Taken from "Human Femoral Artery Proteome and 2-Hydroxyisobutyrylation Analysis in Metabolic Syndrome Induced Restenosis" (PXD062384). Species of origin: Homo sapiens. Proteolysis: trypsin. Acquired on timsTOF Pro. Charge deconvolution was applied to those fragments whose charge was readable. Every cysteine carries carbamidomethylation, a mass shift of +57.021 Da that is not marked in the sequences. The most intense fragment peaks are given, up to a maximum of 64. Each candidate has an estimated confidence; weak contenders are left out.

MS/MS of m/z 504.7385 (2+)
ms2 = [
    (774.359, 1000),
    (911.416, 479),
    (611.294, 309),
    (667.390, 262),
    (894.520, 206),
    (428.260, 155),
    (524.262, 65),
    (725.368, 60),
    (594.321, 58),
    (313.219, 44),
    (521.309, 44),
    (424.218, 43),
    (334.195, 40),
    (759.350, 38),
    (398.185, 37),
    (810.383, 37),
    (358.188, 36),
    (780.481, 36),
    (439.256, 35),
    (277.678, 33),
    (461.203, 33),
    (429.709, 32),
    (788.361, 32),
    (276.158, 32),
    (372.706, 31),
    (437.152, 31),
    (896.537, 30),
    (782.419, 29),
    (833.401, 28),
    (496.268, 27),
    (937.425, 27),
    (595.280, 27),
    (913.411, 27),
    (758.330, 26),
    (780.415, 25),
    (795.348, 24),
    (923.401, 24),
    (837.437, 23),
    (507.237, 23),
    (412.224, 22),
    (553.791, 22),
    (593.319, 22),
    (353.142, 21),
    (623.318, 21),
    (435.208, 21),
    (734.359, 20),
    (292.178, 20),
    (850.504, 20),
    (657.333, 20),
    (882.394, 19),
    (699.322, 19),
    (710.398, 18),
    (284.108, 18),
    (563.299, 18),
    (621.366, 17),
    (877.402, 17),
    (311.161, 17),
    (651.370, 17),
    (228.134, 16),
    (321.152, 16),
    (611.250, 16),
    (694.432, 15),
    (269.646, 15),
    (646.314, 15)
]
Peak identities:
774.359	y(5)
911.416	y(6)
611.294	y(4)
524.262	y(3)
398.185	b(3)
507.237	y(3)-NH3
321.152	y(2)-NH3
Suggested sequence: PHYSWYR - fairly confident, 90%
Chemical formula: C49H61N13O11
Backbone bonds with an ion: 4 of 6
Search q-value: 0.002
Observed mass: 1007.462 Da
Order not shown by the fragments: W5-R7